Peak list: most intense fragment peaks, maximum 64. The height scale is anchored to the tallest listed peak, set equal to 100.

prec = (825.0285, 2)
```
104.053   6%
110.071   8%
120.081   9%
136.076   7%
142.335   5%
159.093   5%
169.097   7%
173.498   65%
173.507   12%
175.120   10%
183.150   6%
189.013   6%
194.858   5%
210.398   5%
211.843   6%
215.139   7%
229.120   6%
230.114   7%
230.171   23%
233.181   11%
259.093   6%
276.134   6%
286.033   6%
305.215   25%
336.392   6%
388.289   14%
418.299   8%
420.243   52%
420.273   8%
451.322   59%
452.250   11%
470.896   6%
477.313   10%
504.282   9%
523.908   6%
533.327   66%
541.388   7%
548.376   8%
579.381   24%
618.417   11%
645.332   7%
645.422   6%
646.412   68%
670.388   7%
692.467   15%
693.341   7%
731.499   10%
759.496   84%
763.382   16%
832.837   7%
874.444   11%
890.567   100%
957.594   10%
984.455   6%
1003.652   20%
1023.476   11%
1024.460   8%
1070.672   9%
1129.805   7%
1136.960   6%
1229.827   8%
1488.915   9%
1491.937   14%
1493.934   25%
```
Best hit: [TMTpro]-DLILPTIQK[TMTpro]
ID confidence: 99%
Molecular formula: C64[13C]14H135N13[15N]4O20
Calculated mass: 1648.0420 Da
Mass error: +0.2 ppm
Share of listed intensity explained: 54%
From protein: Stalled ribosome sensor GCN1 (Gcn1, E9PVA8)
Organism: Mus musculus
Order not fixed by the main ion series: P5-T6
Peak annotations:
y5: 890.567
b4: 759.496
b3: 646.412
b2: 533.327
y1: 451.322
b1: 420.243
whole tag: 305.215
y2: 579.381
y6: 1003.652
y3: 692.467
a3: 618.417
a4: 731.499
b6: 957.594
y8: 1229.827
int(TI): 215.139

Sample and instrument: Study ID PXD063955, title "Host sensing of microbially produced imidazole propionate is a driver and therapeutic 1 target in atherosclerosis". Taxon: Mus musculus. Proteolytic enzyme: trypsin. Fragment spectra were generated by HCD and measured on Orbitrap Fusion.